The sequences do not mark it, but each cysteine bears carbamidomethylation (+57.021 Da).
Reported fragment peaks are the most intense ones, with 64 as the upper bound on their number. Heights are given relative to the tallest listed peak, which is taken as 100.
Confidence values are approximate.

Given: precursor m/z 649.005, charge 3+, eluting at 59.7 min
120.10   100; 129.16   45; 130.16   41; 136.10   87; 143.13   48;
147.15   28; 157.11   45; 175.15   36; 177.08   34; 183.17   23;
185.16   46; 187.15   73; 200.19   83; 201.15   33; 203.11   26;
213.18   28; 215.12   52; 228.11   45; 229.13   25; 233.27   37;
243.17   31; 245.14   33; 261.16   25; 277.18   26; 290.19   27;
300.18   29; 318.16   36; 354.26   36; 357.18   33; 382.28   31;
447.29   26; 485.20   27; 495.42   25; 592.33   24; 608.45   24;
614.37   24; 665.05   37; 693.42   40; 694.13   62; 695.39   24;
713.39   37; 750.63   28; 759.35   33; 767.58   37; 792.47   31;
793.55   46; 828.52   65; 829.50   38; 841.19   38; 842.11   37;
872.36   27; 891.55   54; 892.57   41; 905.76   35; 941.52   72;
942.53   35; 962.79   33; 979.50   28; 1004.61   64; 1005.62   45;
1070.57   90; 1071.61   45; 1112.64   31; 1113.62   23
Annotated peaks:
  792.47 y6
  891.55 y7 +V
  1004.61 y8 +I
  665.05 y11(2+) +PNI
  693.42 y12(2+) +G
  872.36 y15(2+) +DEL
  203.11 b2 +SD
  318.16 b3 +D
  447.29 b4 +E
  828.52 b8
  941.52 b9 +I
  157.11 y1-H2O
  300.18 b3-H2O
  290.19 a3
  175.15 y1 or a2
  120.10 imm F
  942.53 b9+i
  1005.62 y8+i
Candidates, best first:
  SDDELGPNIIVDNKFLR | 0.99
Mods: none; Theoretical neutral mass: 1943.9953 Da; Explained intensity: 31%; Cleavages seen: 9 of 16; Protein's organism: Exaiptasia diaphana; Precursor neutral mass: 1943.993 Da

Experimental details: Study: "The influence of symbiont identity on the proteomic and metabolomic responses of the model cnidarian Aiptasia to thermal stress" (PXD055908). The sample analysed here came from Exaiptasia diaphana. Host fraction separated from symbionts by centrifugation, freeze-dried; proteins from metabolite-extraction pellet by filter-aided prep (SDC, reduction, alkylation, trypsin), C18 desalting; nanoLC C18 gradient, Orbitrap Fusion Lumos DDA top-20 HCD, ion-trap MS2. The sample: material: host tissue fraction (symbionts removed). The enzyme used for digestion was trypsin. Spectra from Orbitrap Fusion Lumos, fragmentation method HCD. Fragment tolerance: 0.5 m/z.